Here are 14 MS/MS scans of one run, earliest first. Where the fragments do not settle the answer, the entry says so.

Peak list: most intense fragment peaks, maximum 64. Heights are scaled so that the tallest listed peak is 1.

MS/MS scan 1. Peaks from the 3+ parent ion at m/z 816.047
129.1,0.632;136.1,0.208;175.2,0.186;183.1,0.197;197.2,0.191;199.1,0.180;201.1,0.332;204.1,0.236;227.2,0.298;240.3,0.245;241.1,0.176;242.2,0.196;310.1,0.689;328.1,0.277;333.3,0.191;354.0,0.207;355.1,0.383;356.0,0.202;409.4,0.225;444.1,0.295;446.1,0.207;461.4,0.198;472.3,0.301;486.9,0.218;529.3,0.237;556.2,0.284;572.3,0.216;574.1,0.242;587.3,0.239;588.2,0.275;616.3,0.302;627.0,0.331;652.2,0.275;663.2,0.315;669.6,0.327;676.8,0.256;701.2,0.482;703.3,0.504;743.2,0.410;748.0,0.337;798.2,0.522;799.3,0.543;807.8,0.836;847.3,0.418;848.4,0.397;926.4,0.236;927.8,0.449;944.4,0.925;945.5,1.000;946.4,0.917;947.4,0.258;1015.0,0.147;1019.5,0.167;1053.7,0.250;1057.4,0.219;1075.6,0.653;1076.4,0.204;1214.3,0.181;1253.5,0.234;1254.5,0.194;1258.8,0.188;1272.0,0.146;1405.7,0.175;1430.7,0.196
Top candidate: KGENETGDLPETVEVEQEQEGK isolated at M+1 - strong
Chemical formula: C100H161N27O44
Calculated mass: 2444.1191 Da
Matched intensity: 26%
Marked peaks: y1-H2O 129.1 | y2 204.1 | y3 333.3 | y4-NH3 444.1 | y4 461.4 | b13-H2O++ 676.8 | y14++ 807.8 | y7 847.3 | b9-H2O 926.4 | b9 or y17++ 944.4 | y9 1075.6 | y9 13C 1076.4 | b12-H2O 1253.5 | b12-H2O 13C 1254.5

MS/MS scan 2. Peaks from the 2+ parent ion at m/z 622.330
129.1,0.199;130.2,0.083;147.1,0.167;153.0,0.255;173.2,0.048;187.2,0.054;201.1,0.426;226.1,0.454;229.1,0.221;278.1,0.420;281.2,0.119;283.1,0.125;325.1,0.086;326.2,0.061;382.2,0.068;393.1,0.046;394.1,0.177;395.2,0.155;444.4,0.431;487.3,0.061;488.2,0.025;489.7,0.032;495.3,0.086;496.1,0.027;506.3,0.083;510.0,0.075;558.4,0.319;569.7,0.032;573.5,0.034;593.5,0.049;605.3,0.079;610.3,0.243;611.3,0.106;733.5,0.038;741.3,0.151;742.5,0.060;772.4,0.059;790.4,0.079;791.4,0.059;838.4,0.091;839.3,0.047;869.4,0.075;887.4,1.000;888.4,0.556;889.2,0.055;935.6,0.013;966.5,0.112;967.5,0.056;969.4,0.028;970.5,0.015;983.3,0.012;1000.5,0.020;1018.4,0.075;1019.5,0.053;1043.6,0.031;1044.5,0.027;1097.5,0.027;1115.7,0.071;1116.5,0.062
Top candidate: GAPMPGKVIDMK - very strong
Chemical formula: C54H94N14O15S2
Calculated mass: 1242.6465 Da
Matched intensity: 59%
Marked peaks: b2 129.1 | y1 147.1 | b3 226.1 | y2 278.1 | y3 393.1 | y8++ 444.4 | y4 506.3 | y9++ 510.0 | y10++ 558.4 | y5 605.3 | y6 733.5 | y7-H2O 772.4 | y7 790.4 | y8-H2O 869.4 | y8 887.4 | y8 13C 888.4 | b10 966.5 | b10 13C 967.5 | y9-H2O 1000.5 | y9 1018.4 | y9 13C 1019.5 | b11 1097.5 | y10 1115.7 | y10 13C 1116.5

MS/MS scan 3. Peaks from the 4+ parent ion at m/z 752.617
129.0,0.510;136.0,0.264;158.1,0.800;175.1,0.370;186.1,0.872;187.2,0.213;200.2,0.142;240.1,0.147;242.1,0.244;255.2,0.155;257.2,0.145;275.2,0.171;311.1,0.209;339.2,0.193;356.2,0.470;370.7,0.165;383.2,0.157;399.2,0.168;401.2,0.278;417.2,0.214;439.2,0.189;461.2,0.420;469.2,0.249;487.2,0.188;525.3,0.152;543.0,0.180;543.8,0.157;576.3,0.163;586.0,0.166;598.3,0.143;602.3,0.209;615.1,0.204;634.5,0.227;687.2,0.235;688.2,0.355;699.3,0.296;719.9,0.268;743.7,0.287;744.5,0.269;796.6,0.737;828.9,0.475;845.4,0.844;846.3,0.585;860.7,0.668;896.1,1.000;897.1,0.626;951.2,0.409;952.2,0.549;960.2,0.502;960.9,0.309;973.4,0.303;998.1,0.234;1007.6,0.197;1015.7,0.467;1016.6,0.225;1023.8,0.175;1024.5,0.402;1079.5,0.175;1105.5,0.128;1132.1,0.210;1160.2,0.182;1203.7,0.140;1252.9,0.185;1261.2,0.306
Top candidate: NASTIN[Deamidated]SGSQQQAQSMSSIIKPGDDWKK - weak; else NASTINSGSQ[Deamidated]QQAQSMSSIIKPGDDWKK - very weak; else NASTINSGSQQ[Deamidated]QAQSMSSIIKPGDDWKK - very weak; else NASTINSGSQQQ[Deamidated]AQSMSSIIKPGDDWKK - very weak
The fragments leave the site open.
Marked peaks (best match): y1-H2O 129.0 | a2 158.1 | b2 186.1 | y2-H2O 257.2 | y2 275.2 | b4-H2O 356.2 | y3 461.2 | b5-H2O 469.2 | b5 487.2 | y4 576.3 | b6 602.3 | y14++ 796.6 | y7 845.4 | y7 13C 846.3 | y15++ 860.7 | y16++ 896.1 | y17++ 960.2 | y8 973.4 | y21++ 1160.2 | y22++ 1203.7 | y23++ 1261.2

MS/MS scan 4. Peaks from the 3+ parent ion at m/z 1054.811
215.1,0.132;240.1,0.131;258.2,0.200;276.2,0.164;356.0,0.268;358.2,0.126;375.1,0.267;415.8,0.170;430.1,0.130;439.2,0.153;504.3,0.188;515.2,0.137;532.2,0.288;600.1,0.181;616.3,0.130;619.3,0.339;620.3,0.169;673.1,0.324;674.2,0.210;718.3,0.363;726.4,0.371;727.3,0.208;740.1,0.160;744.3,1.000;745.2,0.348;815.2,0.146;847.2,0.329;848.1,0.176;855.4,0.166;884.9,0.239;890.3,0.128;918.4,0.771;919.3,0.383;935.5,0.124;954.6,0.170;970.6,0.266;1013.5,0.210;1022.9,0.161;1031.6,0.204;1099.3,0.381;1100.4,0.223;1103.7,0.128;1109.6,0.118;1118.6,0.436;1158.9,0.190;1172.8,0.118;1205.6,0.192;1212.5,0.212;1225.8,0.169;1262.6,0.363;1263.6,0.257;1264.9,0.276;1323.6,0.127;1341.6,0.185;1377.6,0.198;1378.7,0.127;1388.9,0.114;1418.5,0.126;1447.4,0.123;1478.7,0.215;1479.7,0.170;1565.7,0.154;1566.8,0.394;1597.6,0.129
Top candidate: KDNEDAAPEELEQQSTN[Deamidated]GSSLAEVDEVTR - very strong
Chemical formula: C127H204N36O58
Calculated mass: 3161.4120 Da
Matched intensity: 67%
Marked peaks: y2-H2O 258.2 | y2 276.2 | b3 or y3-NH3 358.2 | y3 375.1 | y4 504.3 | y5 619.3 | y5 13C 620.3 | b6 673.1 | y6 718.3 | b7-H2O or b13-H2O++ 726.4 | y14++ 740.1 | b7 744.3 | b7 13C 745.2 | y7 or y16++ 847.2 | y8 918.4 | y8 13C 919.3 | b9 or b18-H2O++ 970.6 | y9-H2O 1013.5 | b19++ 1022.9 | y9 1031.6 | b10 1099.3 | b10 13C 1100.4 | y10 1118.6 | b22++ 1158.9 | y11 1205.6 | b11 1212.5 | y12 1262.6 | y12 13C 1263.6 | b12-H2O 1323.6 | b12 1341.6 | y13 1377.6 | y13 13C 1378.7 | y14 1478.7 | y14 13C 1479.7 | y15 1565.7 | b14 1597.6

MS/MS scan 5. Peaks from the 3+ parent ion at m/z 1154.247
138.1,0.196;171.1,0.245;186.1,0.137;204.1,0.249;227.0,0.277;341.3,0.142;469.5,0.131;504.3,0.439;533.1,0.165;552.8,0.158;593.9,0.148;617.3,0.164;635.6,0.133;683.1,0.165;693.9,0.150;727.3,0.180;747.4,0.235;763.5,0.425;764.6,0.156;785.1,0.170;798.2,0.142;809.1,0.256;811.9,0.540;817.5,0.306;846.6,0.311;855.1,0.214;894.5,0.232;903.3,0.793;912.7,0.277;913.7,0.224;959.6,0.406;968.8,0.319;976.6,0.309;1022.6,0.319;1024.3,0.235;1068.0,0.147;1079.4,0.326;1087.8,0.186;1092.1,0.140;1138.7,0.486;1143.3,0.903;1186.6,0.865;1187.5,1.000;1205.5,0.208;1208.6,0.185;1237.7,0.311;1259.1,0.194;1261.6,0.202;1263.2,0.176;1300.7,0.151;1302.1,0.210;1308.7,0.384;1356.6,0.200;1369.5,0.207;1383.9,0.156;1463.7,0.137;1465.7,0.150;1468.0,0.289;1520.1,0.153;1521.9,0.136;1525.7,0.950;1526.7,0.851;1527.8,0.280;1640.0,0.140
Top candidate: AVLGNKEHQSEN[Deamidated]GQEISLPELPSGQTVIGQDGK - moderate; else AVLGN[Deamidated]KEHQSENGQEISLPELPSGQTVIGQDGK - very weak; else AVLGNKEHQ[Deamidated]SENGQEISLPELPSGQTVIGQDGK - very weak
The fragments leave the site open.
Marked peaks (best match): b2 171.1 | y2-H2O 186.1 | y2 204.1 | b4 341.3 | y5 504.3 | y12++ 593.9 | y6 617.3 | b14++ 747.4 | y15++ 763.5 | b15++ 811.9 | y8 817.5 | b18-H2O++ or b9-H2O 959.6 | b18++ 968.8 | y21-H2O++ 1068.0 | y12 1186.6 | b12 1308.7 | a14 1465.7 | y15 1525.7 | y15 13C 1526.7

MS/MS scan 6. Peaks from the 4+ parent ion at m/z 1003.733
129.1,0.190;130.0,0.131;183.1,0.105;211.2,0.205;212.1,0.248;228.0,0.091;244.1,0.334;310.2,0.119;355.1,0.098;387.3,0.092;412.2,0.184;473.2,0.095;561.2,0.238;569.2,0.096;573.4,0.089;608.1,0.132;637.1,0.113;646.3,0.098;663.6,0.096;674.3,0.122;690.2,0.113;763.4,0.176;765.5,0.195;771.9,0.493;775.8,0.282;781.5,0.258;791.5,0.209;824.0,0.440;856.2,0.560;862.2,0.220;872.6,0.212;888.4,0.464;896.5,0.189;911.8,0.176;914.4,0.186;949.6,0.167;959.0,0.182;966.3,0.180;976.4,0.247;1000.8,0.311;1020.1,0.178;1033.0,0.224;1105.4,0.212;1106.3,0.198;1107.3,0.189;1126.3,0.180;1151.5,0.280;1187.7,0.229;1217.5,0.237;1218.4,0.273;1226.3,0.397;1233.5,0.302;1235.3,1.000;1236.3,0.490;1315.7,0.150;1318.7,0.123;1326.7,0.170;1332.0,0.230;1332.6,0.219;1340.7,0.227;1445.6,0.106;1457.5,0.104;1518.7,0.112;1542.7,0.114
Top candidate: EFGVQIKFPDREEKPEGAPNAEPLVQENGDEGMEPK isolated at M+1 - strong
Chemical formula: C174H268N46O61S
Calculated mass: 4009.9004 Da
Matched intensity: 38%
Marked peaks: y1-H2O 129.1 | y2 244.1 | y3-H2O 355.1 | y5 or b5 561.2 | a6 646.3 | b6 674.3 | y6 690.2 | y14++ 771.9 | b22+++ 824.0 | b23+++ 856.2 | y8 862.2 | b8 949.6 | y9 976.4 | y10 1105.4 | y11 1233.5 | b22++ 1235.3 | y12 1332.6 | y13 1445.6 | b27++ 1518.7 | y14 1542.7

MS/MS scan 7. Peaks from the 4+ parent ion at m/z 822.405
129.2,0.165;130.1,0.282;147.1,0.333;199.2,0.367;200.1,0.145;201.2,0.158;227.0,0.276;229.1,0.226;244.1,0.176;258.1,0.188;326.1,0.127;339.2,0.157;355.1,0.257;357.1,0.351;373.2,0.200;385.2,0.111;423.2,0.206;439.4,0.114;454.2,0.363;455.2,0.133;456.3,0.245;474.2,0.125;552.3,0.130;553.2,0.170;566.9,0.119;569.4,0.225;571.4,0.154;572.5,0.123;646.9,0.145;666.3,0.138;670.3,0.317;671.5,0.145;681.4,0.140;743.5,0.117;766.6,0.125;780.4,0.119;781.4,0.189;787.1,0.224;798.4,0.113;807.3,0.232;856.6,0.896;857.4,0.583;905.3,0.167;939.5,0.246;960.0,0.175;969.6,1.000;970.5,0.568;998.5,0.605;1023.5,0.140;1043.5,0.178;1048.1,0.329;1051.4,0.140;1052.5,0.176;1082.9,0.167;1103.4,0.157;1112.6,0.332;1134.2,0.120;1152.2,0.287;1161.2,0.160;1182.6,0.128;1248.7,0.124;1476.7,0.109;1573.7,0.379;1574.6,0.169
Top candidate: VEQVLPVEQVQVPEPESSEMEDHPVAQQK isolated at M+1 - very strong
Chemical formula: C141H225N37O51S
Calculated mass: 3284.5871 Da
Matched intensity: 44%
Marked peaks: y1-NH3 130.1 | y1 147.1 | a2 201.2 | b2 229.1 | y2-NH3 258.1 | b3-H2O 339.2 | b3 357.1 | y3-H2O 385.2 | b4 or y4-H2O 456.3 | y4 474.2 | b5 569.4 | y15+++ 571.4 | y17+++ 646.9 | b6 666.3 | y6 670.3 | y6 13C 671.5 | y13++ 743.5 | y21+++ 798.4 | y7 807.3 | y15++ 856.6 | y8-NH3 905.3 | y17++ 969.6 | b19-H2O++ 1043.5 | y9 1051.4 | b19++ 1052.5 | y19++ 1082.9 | y10 or b21++ 1182.6

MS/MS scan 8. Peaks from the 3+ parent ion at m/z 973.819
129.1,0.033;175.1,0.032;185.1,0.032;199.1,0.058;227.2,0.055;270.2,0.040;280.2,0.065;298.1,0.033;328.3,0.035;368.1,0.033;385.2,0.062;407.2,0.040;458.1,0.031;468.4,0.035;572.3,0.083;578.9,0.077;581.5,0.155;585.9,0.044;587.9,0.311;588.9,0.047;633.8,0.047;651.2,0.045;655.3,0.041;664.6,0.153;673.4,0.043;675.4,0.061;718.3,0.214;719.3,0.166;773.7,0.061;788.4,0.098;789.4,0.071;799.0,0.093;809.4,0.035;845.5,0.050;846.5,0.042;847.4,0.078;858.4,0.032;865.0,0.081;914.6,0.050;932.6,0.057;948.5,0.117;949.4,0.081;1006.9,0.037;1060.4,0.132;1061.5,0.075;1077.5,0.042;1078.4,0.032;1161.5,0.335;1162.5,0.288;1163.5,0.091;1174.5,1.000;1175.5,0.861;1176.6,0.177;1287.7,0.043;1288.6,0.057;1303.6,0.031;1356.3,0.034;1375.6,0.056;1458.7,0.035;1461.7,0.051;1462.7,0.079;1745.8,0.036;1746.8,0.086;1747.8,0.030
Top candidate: RN[Deamidated]SQTSLGSQTPSLSSLPETEPLTTMR - weak; else RNSQ[Deamidated]TSLGSQTPSLSSLPETEPLTTMR - weak
The fragments leave the site open.
Marked peaks (best match): a1 129.1 | y1 175.1 | y3 407.2 | b11-H2O++ 572.3 | b11++ 581.5 | y10++ 587.9 | b13-H2O++ or b13-NH3++ 664.6 | b13++ 673.4 | b6 675.4 | y6 718.3 | b7 788.4 | b8 845.5 | y7 847.4 | y8 948.5 | y8 13C 949.4 | b10 1060.4 | b10 13C 1061.5 | y9 1077.5 | y9 13C 1078.4 | b11 1161.5 | b11 13C 1162.5 | y10 1174.5 | y10 13C 1175.5 | y11 1287.7 | b14 1458.7 | y13 1461.7 | b17 1745.8

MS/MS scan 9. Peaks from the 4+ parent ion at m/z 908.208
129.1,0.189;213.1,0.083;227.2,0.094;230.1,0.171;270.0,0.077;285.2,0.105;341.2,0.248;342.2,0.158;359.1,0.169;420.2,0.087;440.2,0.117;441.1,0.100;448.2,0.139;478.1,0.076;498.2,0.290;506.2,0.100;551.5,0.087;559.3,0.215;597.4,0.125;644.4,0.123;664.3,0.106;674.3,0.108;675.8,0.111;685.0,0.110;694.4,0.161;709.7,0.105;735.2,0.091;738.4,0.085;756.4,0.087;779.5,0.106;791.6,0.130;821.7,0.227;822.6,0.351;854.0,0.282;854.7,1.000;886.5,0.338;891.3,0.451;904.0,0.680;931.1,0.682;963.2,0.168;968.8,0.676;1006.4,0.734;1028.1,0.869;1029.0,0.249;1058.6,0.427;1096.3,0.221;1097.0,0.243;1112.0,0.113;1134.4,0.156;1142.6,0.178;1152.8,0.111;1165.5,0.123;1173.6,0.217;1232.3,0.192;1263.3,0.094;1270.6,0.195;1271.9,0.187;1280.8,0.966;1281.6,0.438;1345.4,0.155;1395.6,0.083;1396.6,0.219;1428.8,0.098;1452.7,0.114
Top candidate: QTEVGVLLTEPGTLHPADEPRTDGGGAAADN[Deamidated]GITIR - strong
Chemical formula: C153H249N45O57
Calculated mass: 3628.7969 Da
Matched intensity: 55%
Marked peaks: b2-NH3 213.1 | b2 230.1 | y2-H2O 270.0 | b3-H2O 341.2 | b3 359.1 | b4-H2O 440.2 | b5-NH3 498.2 | y5 559.3 | y6 674.3 | y18++ 886.5 | precursor-H2O++++ 904.0 | y28+++ 931.1 | y29+++ 968.8 | y30+++ 1006.4 | y21++ 1028.1 | y32+++ 1058.6 | y22++ 1097.0 | b21-H2O++ 1112.0 | y34+++ 1134.4 | b35+++ or y23++ 1152.8 | y13 1173.6 | y25++ 1232.3 | y14-H2O 1270.6 | y26++ 1280.8 | y27++ 1345.4 | y28++ 1395.6 | y29++ 1452.7

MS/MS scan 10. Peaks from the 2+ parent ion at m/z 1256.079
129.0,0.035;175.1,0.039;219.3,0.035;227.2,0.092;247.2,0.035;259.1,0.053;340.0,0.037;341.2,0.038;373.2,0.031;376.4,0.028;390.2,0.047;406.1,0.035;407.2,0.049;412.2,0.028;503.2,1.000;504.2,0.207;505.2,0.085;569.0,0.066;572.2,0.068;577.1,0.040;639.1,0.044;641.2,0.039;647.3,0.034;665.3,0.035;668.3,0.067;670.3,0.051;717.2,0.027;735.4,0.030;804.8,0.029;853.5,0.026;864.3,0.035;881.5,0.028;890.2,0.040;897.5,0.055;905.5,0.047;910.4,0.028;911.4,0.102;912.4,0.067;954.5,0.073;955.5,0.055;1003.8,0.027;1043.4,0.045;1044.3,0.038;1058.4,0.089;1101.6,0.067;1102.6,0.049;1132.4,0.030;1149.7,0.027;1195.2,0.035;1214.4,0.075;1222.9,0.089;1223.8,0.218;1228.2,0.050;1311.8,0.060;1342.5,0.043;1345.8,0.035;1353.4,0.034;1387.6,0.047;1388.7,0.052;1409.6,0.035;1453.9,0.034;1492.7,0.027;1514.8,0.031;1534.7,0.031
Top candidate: no peptide assigned

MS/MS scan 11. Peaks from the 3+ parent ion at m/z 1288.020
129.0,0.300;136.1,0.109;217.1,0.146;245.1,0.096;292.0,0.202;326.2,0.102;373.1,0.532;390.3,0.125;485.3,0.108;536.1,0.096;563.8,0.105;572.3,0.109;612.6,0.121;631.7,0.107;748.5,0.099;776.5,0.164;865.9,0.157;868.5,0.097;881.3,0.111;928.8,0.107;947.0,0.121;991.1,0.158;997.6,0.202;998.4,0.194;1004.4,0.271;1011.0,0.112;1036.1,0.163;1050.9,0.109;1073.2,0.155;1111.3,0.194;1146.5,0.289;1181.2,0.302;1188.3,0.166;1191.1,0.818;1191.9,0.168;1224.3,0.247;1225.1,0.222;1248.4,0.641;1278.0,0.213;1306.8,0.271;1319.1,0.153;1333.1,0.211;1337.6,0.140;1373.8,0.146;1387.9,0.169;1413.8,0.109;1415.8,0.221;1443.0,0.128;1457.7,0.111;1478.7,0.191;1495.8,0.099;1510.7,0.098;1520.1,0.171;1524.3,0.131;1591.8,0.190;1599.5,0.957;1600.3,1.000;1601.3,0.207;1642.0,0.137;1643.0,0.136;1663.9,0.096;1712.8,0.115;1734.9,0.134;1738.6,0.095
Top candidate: YQPFKPLSIGGIIILRDTSEEEEQLVEPVAAHGPK isolated at M+1 - moderate
Marked peaks: y1-H2O 129.0 | imm(Y) 136.1 | b2 292.0 | b4 536.1 | y8 776.5 | y10 1004.4 | b19++ 1050.9 | y20++ 1111.3 | y33+++ 1191.1 | y22++ 1224.3 | y24++ 1337.6 | b26++ 1478.7 | b28++ 1591.8 | y30++ 1599.5 | b31++ 1712.8

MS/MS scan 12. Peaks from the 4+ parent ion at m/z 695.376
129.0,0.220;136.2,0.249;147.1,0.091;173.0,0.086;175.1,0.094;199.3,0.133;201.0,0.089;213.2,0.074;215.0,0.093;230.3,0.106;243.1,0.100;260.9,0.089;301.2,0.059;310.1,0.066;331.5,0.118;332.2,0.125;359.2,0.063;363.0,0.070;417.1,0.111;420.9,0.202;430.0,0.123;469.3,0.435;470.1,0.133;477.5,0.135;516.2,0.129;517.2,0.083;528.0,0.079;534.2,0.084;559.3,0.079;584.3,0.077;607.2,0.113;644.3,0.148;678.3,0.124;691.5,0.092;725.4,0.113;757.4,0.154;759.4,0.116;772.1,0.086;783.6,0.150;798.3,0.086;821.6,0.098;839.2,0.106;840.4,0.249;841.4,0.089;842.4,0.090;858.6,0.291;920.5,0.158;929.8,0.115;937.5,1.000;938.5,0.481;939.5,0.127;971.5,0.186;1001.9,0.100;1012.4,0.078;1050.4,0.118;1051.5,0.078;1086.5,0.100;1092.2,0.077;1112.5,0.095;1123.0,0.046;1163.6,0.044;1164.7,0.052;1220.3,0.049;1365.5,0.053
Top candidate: KEGNASGITLLEALDCIIPPQRPTNK - very strong
Chemical formula: C120H204N34O39S
Calculated mass: 2777.4746 Da
Matched intensity: 45%
Marked peaks: y1 147.1 | b4++ 215.0 | y4++ or a2 230.3 | y2-H2O 243.1 | y7++ or b9-H2O++ 420.9 | b9++ 430.0 | y8++ 469.3 | a6 559.3 | b7 644.3 | y6-H2O 725.4 | b8 757.4 | y14++ 783.6 | y7 840.4 | y8-NH3 920.5 | y8 937.5 | y8 13C 938.5 | b10 971.5 | y10 1163.6

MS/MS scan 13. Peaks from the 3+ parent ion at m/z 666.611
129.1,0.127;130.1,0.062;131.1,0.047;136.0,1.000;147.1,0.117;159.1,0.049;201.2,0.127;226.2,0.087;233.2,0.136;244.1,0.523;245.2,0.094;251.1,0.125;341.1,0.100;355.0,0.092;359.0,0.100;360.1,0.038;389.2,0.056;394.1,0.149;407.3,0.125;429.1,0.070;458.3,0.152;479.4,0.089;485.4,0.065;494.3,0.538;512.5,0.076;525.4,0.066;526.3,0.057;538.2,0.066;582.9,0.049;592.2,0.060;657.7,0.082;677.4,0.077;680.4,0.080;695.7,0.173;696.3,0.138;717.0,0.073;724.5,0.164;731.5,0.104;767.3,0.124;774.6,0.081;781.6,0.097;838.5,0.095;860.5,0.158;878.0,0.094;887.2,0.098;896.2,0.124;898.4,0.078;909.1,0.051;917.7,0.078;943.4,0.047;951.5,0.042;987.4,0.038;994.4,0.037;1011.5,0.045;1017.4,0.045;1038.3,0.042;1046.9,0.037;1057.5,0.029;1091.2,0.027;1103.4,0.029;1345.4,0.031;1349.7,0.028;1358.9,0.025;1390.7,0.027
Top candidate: YDDITPEDIMSAAMYPK, carrying a calcium ion in place of two protons (+37.947 Da) at an undetermined site - strong
Marked peaks: y1-H2O 129.1 | imm(Y) 136.0 | y1 147.1 | y2-H2O 226.2 | y2 244.1 | a2 251.1 | y3-H2O 389.2 | b3 394.1 | y3 407.3 | b8++ 494.3 | y4 538.2 | y10++ 582.9 | y5-NH3 592.2 | y6 680.4 | y12++ or b12++ 695.7 | y7 767.3 | y15++ 860.5 | b15++ 878.0 | y8 898.4 | b8 987.4 | y9 1011.5 | y12 1390.7

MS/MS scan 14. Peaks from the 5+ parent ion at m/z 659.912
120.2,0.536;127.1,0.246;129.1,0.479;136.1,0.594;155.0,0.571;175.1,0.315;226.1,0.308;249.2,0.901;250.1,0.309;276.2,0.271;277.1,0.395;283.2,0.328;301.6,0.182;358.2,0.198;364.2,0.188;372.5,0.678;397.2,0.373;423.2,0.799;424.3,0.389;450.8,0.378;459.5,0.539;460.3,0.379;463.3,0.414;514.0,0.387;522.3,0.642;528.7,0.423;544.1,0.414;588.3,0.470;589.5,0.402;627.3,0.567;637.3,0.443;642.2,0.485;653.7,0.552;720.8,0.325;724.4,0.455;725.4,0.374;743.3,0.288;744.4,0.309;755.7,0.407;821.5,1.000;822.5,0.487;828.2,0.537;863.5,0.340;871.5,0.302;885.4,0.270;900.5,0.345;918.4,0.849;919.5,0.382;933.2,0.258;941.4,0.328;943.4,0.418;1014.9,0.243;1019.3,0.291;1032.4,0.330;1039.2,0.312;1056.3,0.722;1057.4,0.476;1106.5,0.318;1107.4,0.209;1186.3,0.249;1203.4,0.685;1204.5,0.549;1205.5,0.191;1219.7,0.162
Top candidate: IYAEDPDNNFMPGAGPLLHLSTPPSDVFTR with an aluminium ion in place of three protons (+23.958 Da); the site is not settled - strong
Marked peaks: imm(F) 120.2 | imm(Y) 136.1 | y1 175.1 | a2 249.2 | y2 276.2 | b2 277.1 | y3 423.2 | y4 522.3 | y5 637.3 | y6 724.4 | y7 821.5 | y7 13C 822.5 | b7 828.2 | y8 918.4 | y8 13C 919.5 | y18++ 933.2 | y9 1019.3 | b19++ 1039.2 | b9 1056.3 | b9 13C 1057.4 | y10 1106.5 | y10 13C 1107.4 | b10-NH3 1186.3 | b10 1203.4 | b10 13C 1204.5 | y11 1219.7

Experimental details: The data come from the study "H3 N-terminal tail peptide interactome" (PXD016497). This one is from Xenopus laevis. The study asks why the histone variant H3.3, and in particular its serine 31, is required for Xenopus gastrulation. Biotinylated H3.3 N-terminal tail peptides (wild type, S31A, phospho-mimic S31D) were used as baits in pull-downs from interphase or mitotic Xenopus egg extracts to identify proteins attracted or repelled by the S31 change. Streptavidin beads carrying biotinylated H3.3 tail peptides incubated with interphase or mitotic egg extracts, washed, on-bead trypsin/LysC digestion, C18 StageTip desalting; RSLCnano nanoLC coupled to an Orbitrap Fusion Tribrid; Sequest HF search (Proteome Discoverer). The sample: material: egg extract; extract: biotinylated H3.3 N-terminal tail peptide pull-down, streptavidin beads. Proteins were proteolysed with trypsin. MS/MS fragmentation: HCD. The fragment scans are low resolution (about ±0.5 m/z).